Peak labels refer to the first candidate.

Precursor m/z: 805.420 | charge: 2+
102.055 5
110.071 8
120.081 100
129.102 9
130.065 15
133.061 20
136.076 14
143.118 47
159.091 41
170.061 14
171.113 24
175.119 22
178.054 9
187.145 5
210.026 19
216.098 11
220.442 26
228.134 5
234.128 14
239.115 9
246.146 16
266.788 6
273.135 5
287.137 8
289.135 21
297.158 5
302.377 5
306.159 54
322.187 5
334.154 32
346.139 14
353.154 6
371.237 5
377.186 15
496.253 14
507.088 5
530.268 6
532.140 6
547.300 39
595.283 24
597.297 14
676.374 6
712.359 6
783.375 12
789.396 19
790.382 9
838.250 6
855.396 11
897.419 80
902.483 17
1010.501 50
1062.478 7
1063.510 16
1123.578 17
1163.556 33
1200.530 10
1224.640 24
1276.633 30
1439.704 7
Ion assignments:
120.081: imm(F)
143.118: a2
159.091: imm(W)
171.113: b2
175.119: y1
216.098: int(GGT)
228.134: b3
322.187: y2
496.253: y4
597.297: y5
783.375: y6
897.419: y7
1010.501: y8
1123.578: y9
1224.640: y10
1439.704: y13
Proposed sequence: AVGGTTLINWTSSFR
Estimated confidence: very high
Molecular formula: C72H112N20O22; Matched intensity: 44%; Cleavages seen: 11 of 14; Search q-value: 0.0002; Observed mass: 1608.825 Da

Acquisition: Digestion enzyme: trypsin. For these measurements the instrument was Orbitrap Fusion. Fragments with a clear isotope pattern were recalculated as singly charged ions.